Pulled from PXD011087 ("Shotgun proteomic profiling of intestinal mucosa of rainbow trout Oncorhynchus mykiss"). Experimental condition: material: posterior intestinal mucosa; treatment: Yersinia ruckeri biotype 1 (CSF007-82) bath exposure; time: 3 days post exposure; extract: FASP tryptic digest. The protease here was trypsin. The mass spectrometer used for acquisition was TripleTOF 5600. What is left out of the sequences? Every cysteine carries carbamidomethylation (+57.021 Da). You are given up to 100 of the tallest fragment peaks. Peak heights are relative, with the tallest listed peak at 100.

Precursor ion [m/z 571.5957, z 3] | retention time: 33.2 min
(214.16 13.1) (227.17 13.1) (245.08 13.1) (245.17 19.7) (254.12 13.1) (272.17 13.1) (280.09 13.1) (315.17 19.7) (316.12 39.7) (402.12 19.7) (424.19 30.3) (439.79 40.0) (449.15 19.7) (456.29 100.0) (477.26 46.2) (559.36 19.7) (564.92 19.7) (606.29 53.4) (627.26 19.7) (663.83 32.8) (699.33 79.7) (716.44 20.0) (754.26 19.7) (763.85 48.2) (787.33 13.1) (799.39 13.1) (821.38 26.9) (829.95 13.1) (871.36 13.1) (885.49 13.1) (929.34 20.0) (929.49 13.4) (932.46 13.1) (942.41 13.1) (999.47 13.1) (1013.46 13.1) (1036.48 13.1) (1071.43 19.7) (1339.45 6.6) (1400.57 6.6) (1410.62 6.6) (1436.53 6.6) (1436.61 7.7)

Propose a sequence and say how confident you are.
ADEADEEPREDPLAR - 99%

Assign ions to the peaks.
456.29  y4
477.26  y8(2+)
606.29  y10(2+)
663.83  y11(2+)
699.33  y12(2+)
763.85  y13(2+)
821.38  y14(2+)
316.12  b3

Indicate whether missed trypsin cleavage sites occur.
1 (after R9).